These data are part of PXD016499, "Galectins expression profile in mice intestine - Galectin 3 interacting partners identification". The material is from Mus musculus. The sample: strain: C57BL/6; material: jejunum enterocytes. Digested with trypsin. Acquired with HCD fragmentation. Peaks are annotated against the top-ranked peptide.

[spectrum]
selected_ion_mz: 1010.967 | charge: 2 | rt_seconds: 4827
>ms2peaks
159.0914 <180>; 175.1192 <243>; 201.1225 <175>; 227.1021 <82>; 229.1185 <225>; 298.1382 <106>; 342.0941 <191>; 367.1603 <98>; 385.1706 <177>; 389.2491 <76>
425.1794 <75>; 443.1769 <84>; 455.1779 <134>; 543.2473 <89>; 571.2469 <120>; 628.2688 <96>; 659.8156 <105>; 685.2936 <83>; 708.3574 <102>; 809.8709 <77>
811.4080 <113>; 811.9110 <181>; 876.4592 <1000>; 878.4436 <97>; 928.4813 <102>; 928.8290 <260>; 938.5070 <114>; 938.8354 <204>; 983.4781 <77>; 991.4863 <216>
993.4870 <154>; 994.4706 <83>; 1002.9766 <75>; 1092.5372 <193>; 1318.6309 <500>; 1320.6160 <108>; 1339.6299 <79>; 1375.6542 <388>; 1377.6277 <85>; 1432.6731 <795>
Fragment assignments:
m/z 175.1192: y1 +R
m/z 389.2491: y3 +TL
m/z 876.4592: y8
m/z 991.4863: y9 +D
m/z 1092.5372: y10 +T
m/z 1318.6309: y12 +PE
m/z 659.8156: y12(2+)
m/z 1375.6542: y13 +G
m/z 1432.6731: y14 +G
m/z 809.8709: y15(2+) +W
m/z 229.1185: b2 +DL
m/z 298.1382: b3-H2O
m/z 385.1706: b4-H2O
m/z 571.2469: b5-H2O
m/z 628.2688: b6-H2O
m/z 685.2936: b7-H2O
m/z 201.1225: a2
m/z 227.1021: int. PE
m/z 443.1769: int. PETD
m/z 159.0914: immonium W
Likeliest peptide: DLSSWGGPETDPASTMTLR
How sure: almost certain
Other candidates: -
Elemental formula: C85H133N23O32S
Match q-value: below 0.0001
Species: Mus musculus